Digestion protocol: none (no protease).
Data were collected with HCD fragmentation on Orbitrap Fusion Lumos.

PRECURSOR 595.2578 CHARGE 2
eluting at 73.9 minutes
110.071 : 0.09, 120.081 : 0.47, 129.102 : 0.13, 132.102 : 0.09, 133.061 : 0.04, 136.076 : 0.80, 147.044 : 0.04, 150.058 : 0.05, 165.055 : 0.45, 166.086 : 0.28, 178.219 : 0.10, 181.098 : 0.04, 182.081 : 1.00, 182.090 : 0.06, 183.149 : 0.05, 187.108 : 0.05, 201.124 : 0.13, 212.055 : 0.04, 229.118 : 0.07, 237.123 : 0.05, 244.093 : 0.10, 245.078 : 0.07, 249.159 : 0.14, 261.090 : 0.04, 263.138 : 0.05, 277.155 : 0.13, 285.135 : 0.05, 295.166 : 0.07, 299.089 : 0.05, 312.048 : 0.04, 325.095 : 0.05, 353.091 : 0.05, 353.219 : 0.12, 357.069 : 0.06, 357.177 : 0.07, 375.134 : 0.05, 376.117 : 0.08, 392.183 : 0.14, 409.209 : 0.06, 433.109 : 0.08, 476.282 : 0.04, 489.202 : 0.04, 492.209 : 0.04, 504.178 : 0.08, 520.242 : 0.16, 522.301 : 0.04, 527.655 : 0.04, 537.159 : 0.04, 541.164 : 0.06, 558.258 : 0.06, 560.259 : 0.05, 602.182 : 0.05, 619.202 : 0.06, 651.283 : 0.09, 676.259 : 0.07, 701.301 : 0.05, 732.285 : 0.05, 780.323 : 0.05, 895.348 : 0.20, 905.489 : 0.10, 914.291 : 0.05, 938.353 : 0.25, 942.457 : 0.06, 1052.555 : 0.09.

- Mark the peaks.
  Y immonium 136.076, y1 182.081, a2 249.159, b2 277.155, y2 295.166, int(LDQ) 357.177, int(DQM) 375.134, int(MED) 376.117, b3 392.183, int(MEDL) 489.202, int(DQME) 504.178, b4 520.242, b5 651.283, b6 780.323, b7 895.348

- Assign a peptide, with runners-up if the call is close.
  YLDQMEDLY
ID confidence: 99%

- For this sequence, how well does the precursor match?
  By calculation the m/z is 595.2577, which means an error of +0.1 ppm.